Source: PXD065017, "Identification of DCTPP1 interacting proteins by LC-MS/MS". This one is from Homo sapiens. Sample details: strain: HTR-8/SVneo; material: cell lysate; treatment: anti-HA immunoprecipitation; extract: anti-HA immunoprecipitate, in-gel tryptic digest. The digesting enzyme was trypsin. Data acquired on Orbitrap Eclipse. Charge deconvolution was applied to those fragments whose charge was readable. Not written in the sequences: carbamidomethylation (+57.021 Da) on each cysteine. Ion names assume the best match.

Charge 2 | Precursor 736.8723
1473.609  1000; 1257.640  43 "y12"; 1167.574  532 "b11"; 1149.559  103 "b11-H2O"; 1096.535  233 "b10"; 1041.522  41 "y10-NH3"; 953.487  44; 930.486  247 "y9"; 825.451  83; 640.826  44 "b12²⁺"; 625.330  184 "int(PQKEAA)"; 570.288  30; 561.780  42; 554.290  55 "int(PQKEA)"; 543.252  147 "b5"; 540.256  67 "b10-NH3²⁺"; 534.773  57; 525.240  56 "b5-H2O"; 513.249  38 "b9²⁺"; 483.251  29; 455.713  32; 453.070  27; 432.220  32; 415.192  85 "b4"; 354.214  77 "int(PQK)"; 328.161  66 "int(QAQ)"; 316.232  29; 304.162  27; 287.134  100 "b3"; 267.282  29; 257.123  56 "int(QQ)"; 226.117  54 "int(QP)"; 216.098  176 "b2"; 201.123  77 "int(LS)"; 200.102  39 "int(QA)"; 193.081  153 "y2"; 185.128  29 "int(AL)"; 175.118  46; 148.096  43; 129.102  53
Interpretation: SQAQQPQKEAALSS 0.99
Mods: none
Mass error: +2.3 ppm
Share of listed intensity explained: 63%
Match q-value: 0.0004
From protein: Protein LSM12 (LSM12, Q3MHD2)
Location: 182-195
Organism: Homo sapiens
Precursor neutral mass: 1471.730 Da